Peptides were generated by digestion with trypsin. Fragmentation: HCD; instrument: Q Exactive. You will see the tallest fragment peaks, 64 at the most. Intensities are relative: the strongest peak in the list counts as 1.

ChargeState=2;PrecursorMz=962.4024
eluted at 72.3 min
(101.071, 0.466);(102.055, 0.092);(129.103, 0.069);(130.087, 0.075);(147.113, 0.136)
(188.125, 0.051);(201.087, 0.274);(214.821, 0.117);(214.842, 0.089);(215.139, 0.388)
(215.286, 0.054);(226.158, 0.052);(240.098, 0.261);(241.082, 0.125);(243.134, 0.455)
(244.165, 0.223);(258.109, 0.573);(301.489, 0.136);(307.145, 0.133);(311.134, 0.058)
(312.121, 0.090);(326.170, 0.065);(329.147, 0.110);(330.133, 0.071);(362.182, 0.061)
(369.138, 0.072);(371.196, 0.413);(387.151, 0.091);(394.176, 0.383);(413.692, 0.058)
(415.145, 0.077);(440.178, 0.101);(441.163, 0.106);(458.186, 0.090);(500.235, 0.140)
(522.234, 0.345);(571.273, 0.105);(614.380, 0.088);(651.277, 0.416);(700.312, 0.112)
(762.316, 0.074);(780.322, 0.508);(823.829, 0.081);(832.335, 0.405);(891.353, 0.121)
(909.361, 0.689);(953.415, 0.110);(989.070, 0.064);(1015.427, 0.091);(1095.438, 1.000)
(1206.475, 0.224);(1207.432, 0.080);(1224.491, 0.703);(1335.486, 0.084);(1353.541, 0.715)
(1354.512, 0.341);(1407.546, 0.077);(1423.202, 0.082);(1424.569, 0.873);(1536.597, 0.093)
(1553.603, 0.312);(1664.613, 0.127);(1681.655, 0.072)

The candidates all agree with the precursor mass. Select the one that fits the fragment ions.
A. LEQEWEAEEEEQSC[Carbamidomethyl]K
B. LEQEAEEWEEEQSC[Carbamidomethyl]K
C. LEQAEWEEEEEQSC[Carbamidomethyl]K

(B)
Compare the matched b and y ions: 14 for A, 19 for B and 14 for C.

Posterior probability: 99%
What each peak is:
mz,ion
1095.438,y8
1424.569,y11
1353.541,y10
1224.491,y9
909.361,y7
258.109,int. EQ
780.322,y6
101.071,immonium Q
243.134,b2
651.277,y5
371.196,b3
832.335,y13-H2O++
215.139,a2
394.176,y3
522.234,y4
1553.603,y12
201.087,int. EA
240.098,int. EQ-H2O
1206.475,y9-H2O
500.235,b4
147.113,y1
307.145,y2
1664.613,y13-NH3
891.353,y7-H2O
700.312,b6
329.147,int. QEA
571.273,b5
1536.597,y12-NH3
102.055,immonium E
1015.427,b8
387.151,int. EQE
312.121,int. EAE-H2O
458.186,int. EQEA
1407.546,y11-NH3
130.087,y1-NH3
762.316,y6-H2O
369.138,int. EQE-H2O
1681.655,y13
330.133,int. EAE
129.103,y1-H2O
311.134,int. QEA-H2O